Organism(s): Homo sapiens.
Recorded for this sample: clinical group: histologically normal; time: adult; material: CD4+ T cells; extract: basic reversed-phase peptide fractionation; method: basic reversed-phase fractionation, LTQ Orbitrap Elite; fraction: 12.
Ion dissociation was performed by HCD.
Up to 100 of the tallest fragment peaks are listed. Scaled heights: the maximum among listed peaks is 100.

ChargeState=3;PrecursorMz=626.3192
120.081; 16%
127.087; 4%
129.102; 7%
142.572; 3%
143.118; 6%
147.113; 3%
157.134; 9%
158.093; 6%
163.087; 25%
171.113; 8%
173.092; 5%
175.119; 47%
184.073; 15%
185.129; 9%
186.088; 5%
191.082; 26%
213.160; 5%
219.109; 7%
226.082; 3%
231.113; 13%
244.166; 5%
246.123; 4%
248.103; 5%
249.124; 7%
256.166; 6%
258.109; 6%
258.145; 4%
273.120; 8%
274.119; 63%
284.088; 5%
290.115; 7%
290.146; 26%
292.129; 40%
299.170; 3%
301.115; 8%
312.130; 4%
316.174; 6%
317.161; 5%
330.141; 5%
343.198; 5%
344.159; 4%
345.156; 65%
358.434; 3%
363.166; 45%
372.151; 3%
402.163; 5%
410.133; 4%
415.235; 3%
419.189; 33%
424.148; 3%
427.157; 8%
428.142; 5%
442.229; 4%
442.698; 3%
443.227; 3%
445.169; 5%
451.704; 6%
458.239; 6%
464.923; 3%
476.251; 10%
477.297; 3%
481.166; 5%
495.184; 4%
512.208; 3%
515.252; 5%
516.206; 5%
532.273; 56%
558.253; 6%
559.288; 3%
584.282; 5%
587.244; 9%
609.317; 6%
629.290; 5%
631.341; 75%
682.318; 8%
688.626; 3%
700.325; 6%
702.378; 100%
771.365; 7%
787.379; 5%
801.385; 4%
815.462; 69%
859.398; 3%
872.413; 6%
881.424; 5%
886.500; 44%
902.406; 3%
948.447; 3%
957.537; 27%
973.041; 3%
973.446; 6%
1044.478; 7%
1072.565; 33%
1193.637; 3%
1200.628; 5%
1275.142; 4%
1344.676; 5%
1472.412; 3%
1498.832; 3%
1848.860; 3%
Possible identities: {"[Carbamyl]-FTALGSGQDAALAVLEDR": 0.99}
Mods: carbamylation on the N-terminus
Molecular formula: C80H129N23O29
Calculated monoisotopic mass: 1875.9327 Da
Error: +1.7 ppm
Matched intensity: 77%
Precursor neutral mass: 1875.936 Da
Order not fixed by the main ion series: S6-G7
Peak labels: 175.119 (y1) | 290.146 (y2) | 419.189 (y3) | 532.273 (y4) | 631.341 (y5) | 316.174 (y5²⁺) | 702.378 (y6) | 815.462 (y7) | 886.500 (y8) | 957.537 (y9) | 1072.565 (y10) | 1200.628 (y11) | 1344.676 (y13) | 191.082 (b1) | 292.129 (b2) | 363.166 (b3) | 476.251 (b4) | 158.093 (y1-NH3) | 273.120 (y2-NH3) | 402.163 (y3-NH3) | 274.119 (b2-H2O) | 345.156 (b3-H2O) | 458.239 (b4-H2O) | 787.379 (b8-H2O) | 902.406 (b9-H2O) | 973.446 (b10-H2O) | 1044.478 (b11-H2O) | 163.087 (a1) | 143.118 (LG-CO internal) | 157.134 (AL-CO internal) | 171.113 (LG internal) | 173.092 (TA internal) | 185.129 (AL internal) | 186.088 (GQ internal) | 213.160 (VL internal) | 256.166 (AAL internal) | 258.109 (DAA internal) | 258.145 (LGS internal) | 301.115 (GQD internal) | 330.141 (GSGQ internal) | 343.198 (TALG internal) | 372.151 (GQDA internal) | 120.081 (F immonium)